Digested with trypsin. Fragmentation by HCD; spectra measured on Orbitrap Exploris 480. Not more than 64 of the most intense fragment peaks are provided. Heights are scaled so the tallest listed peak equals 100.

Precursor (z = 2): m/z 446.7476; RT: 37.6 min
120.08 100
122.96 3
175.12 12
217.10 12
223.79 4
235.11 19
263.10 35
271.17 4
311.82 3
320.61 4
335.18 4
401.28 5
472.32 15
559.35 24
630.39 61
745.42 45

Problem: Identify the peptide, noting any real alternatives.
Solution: FDASALLR
Probability: 99%

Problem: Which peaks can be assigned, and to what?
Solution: 120.08: imm F | 630.39: y6 | 745.42: y7 | 263.10: b2 | 559.35: y5 | 235.11: a2 | 472.32: y4 | 175.12: y1 | 401.28: y3 | 271.17: y2-NH3

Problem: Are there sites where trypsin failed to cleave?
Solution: Missed sites: 0.

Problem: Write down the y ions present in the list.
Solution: y1, y3, y4, y5, y6 and y7.

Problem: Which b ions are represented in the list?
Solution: b2.